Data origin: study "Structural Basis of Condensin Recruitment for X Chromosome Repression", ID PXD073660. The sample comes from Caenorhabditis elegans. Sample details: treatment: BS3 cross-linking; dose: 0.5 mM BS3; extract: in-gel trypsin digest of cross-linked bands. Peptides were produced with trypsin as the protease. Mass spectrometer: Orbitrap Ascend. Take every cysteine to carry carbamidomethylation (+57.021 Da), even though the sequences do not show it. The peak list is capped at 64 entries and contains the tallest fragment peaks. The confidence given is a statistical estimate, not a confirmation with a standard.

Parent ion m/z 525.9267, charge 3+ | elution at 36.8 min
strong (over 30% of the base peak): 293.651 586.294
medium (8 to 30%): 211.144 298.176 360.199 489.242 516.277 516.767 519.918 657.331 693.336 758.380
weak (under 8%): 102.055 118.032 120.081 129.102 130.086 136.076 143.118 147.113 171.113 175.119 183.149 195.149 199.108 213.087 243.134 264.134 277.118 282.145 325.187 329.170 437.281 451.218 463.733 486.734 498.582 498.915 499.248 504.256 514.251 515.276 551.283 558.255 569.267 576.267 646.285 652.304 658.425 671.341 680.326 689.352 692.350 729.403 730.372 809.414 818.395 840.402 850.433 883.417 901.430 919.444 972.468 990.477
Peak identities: 175.12 is y1+, 360.20 is y3+, 489.24 is y4+, 586.29 is y5+, 293.65 is y5++, 657.33 is y6+, 329.17 is y6++, 758.38 is y7+, 576.27 is b4+, 689.35 is b5+, 818.40 is b6+, 919.44 is b7+, 990.48 is b8+, 569.27 is y5-NH3+, 282.15 is b2-H2O+, 558.26 is b4-H2O+, 671.34 is b5-H2O+, 901.43 is b7-H2O+, 451.22 is b7-H2O++, 972.47 is b8-H2O+, 486.73 is b8-H2O++, 519.92 is precursor-H2O+++, 243.13 is EI internal, 277.12 is FE internal, 102.06 is E immonium, 120.08 is F immonium
Rank 1: [+42.0106]-EKFEIETAPENAR, 85%; else another sequence or form, 15%
PTMs: acetylation on the N-terminus; Formula: C68H106N18O25; Monoisotopic mass: 1574.7577 Da; Protein match: Chromosome condensation protein dpy-27 (dpy-27, P48996); Neutral mass: 1574.758 Da; Residues the ladder does not order: E1-E4, N11-A12